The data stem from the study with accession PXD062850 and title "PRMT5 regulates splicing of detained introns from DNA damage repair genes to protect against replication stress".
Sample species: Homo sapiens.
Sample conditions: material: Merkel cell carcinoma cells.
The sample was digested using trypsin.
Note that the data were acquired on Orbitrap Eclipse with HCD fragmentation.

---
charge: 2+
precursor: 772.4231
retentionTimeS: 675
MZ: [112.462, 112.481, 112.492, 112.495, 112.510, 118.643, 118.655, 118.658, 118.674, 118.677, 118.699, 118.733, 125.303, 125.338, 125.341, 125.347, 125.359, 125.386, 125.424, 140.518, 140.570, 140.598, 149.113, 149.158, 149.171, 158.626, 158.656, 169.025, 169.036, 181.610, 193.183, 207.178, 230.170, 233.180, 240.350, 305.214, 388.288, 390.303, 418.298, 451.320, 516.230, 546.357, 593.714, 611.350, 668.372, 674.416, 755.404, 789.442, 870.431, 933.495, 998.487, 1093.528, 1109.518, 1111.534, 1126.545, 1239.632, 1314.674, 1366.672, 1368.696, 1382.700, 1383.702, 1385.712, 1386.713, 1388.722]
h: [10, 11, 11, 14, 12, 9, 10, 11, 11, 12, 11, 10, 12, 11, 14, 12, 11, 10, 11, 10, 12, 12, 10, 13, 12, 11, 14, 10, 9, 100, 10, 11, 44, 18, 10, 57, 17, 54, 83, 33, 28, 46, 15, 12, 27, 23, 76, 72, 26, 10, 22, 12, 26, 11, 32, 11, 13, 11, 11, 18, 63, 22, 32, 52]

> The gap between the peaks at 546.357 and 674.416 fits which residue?
The spacing comes out at 128.059. That corresponds to glutamine (Q), residue mass 128.059.

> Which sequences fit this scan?
- (+304.21)-IQQDSGC(+57.02)K(+304.21) | 0.99

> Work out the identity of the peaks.
intact tag (305.21); a1 (390.30); b1 (418.30); y1 (451.32); b2 (546.36); y2 (611.35); y3 (668.37); b3 (674.42); y4 (755.40); b4 (789.44); y5 (870.43); b6 (933.50); y6 (998.49); b7 (1093.53); y7-NH3 (1109.52); y7 (1126.55)